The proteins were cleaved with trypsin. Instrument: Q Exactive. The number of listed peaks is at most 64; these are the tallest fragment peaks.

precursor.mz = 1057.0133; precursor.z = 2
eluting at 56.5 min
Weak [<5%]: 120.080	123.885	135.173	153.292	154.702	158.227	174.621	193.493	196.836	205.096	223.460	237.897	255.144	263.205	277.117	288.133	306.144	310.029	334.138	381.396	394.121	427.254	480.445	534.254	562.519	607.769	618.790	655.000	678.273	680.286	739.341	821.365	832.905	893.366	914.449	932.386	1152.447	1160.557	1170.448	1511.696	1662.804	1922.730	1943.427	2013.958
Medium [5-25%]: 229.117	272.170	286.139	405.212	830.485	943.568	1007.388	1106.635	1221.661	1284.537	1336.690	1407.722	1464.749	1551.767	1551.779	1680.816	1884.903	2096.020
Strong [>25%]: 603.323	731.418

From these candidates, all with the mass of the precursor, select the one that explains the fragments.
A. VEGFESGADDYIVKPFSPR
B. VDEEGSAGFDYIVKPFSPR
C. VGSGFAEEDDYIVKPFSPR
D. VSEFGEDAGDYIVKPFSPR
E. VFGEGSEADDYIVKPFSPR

Result: A, VEGFESGADDYIVKPFSPR.

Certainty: 99%
Annotation: 120.080 (F immonium) | 205.096 (internal GF) | 229.117 (b2) | 255.144 (y2-NH3) | 272.170 (y2) | 277.117 (internal FE) | 286.139 (b3) | 334.138 (internal EGF) | 394.121 (internal DDY) | 603.323 (y5) | 731.418 (y6) | 830.485 (y7) | 914.449 (y16++) | 943.568 (y8) | 1007.388 (b10) | 1106.635 (y9) | 1152.447 (b11-H2O) | 1170.448 (b11) | 1221.661 (y10) | 1336.690 (y11) | 1407.722 (y12) | 1464.749 (y13) | 1551.779 (y14) | 1662.804 (y15-H2O) | 1680.816 (y15) | 1884.903 (y17) | 2013.958 (y18)